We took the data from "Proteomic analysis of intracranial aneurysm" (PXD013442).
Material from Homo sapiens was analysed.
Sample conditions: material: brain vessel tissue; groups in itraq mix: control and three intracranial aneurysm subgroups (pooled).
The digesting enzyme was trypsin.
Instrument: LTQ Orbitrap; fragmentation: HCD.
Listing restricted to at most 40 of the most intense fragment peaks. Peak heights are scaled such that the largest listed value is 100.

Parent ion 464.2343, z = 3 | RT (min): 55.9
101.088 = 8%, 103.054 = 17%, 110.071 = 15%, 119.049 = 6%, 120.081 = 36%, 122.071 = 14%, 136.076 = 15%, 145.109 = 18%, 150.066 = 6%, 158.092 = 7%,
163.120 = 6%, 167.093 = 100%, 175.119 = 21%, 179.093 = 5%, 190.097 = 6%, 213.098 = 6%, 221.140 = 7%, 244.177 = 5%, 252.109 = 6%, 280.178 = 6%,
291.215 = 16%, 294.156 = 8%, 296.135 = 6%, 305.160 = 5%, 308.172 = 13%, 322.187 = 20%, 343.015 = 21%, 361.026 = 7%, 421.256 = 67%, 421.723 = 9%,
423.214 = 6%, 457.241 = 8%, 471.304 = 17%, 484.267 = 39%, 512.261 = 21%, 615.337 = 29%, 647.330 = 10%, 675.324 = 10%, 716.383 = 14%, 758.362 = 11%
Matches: {"(itraq4)-YGFYTH(cam)VFR": "90%"}
Elemental formula: C65[13C]3H91N16[15N]O15
Calculated mass: 1389.6952 Da
Mass error: -10.1 ppm
Explained intensity: 57%
Bond coverage: 7 of 8
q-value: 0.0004
Ion assignments: {"175.119": "y1 +R", "322.187": "y2 +F", "421.256": "y3 +V", "615.337": "y4 +H(cam)", "716.383": "y5 +T", "308.172": "b1 +(itraq4)-Y", "512.261": "b3 +GF", "675.324": "b4 +Y", "158.092": "y1-NH3", "305.160": "y2-NH3", "758.362": "b5-H2O", "280.178": "a1", "484.267": "a3", "647.330": "a4", "294.156": "internal-H(cam)V", "296.135": "internal-TH(cam)", "110.071": "imm. H", "120.081": "imm. F", "136.076": "imm. Y", "145.109": "tag ion"}